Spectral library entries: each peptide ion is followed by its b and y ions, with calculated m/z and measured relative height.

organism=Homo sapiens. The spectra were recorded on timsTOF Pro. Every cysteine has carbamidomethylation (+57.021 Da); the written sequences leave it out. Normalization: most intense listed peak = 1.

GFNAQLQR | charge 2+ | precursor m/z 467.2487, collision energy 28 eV
615.357=0.49 (y5+) | 544.320=1.00 (y4+) | 518.236=0.51 (b5+) | 416.262=0.51 (y3+) | 390.177=0.61 (b4+)

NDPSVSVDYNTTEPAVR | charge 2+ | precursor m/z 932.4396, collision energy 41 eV
1634.802=0.31 (y15+) | 1351.649=0.28 (y12+) | 1264.617=0.37 (y11+) | 1165.548=0.22 (y10+) | 1050.521=0.30 (y9+)
887.458=0.66 (y8+) | 773.415=0.36 (y7+) | 699.331=1.00 (b7+) | 672.367=0.94 (y6+) | 600.262=0.73 (b6+)
571.320=0.28 (y5+) | 513.230=0.47 (b5+) | 442.277=0.38 (y4+) | 327.130=0.90 (b3+)

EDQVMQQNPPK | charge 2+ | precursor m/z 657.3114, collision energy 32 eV
973.404=0.58 (b8+) | 941.487=0.42 (y8+) | 859.361=0.57 (b7+) | 842.419=0.60 (y7+) | 731.303=0.58 (b6+)
711.378=1.00 (y6+) | 603.244=0.49 (b5+) | 583.320=0.59 (y5+) | 472.204=0.44 (b4+) | 455.261=0.32 (y4+)
373.135=0.58 (b3+) | 341.218=0.58 (y3+)

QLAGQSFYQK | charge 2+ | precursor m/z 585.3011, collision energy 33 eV
1041.536=0.62 (y9+) | 928.452=0.47 (y8+) | 857.415=0.36 (y7+) | 800.394=0.50 (y6+) | 672.335=0.46 (y5+)
585.303=0.85 (y4+) | 585.299=1.00 (b6+) | 438.235=0.55 (y3+)

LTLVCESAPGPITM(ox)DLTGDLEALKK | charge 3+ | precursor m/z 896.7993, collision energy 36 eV
1238.645=0.52 (b12+) | 1181.087=0.77 (y22++) | 1131.553=0.84 (y21++) | 1087.636=0.49 (y10+) | 1051.538=0.73 (y20++)
987.017=0.37 (y19++) | 943.501=0.48 (y18++) | 907.982=1.00 (y17++) | 830.945=0.18 (y15++) | 803.397=0.69 (b7+)
725.877=0.81 (y13++) | 427.292=0.65 (b4+) | 328.223=0.60 (b3+)

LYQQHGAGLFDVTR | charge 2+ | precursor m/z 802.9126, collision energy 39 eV
1329.659=0.31 (b12+) | 1230.590=0.53 (b11+) | 1072.553=0.34 (y10+) | 935.495=0.36 (y9+) | 878.473=0.33 (y8+)
807.436=0.40 (y7+) | 798.389=0.14 (b7+) | 750.414=0.40 (y6+) | 670.331=1.00 (b5+) | 637.330=0.42 (y5+)
533.272=0.42 (b4+) | 490.262=0.64 (y4+) | 405.213=0.37 (b3+)

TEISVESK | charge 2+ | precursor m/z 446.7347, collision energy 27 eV
791.415=0.41 (y7+) | 662.372=0.93 (y6+) | 549.288=0.32 (y5+) | 462.256=0.29 (y4+) | 363.187=1.00 (y3+)

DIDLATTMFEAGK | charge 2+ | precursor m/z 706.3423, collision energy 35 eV
1183.566=0.35 (y11+) | 1068.539=0.41 (y10+) | 955.455=0.55 (y9+) | 884.418=0.66 (y8+) | 783.371=0.70 (y7+)
682.323=0.51 (y6+) | 551.282=0.56 (y5+) | 457.229=1.00 (b4+) | 344.145=0.58 (b3+) | 229.118=0.90 (b2+)

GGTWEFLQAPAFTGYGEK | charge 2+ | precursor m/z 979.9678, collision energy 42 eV
1557.758=0.61 (y14+) | 1428.716=0.42 (y13+) | 1305.626=0.32 (b12+) | 1168.563=0.31 (y11+) | 1040.505=1.00 (y10+)
990.468=0.17 (b9+) | 969.468=0.31 (y9+) | 919.431=0.20 (b8+) | 872.415=0.29 (y8+) | 801.378=0.41 (y7+)
791.372=0.77 (b7+) | 678.288=0.66 (b6+) | 654.309=0.30 (y6+) | 553.262=0.74 (y5+) | 531.220=0.68 (b5+)
496.240=0.83 (y4+)

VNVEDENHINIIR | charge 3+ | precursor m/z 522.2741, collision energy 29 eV
1252.628=0.25 (y10+) | 1123.585=0.44 (y9+) | 1008.559=0.49 (y8+) | 879.516=0.69 (y7+) | 765.473=0.78 (y6+)
676.352=0.55 (y11++) | 628.414=0.18 (y5+) | 626.818=1.00 (y10++) | 562.296=0.82 (y9++) | 515.330=0.55 (y4+)
504.783=0.72 (y8++) | 288.203=0.64 (y2+)

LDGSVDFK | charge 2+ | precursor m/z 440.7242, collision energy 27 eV
767.357=1.00 (y7+) | 652.330=0.52 (y6+) | 595.309=0.50 (y5+) | 587.267=0.16 (b6+) | 508.277=0.52 (y4+)
409.208=0.39 (y3+) | 294.181=0.50 (y2+)

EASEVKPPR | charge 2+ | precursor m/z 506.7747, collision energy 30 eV
812.462=0.22 (y7+) | 725.430=0.56 (y6+) | 596.388=1.00 (y5+) | 497.319=0.64 (y4+) | 369.224=0.69 (y3+)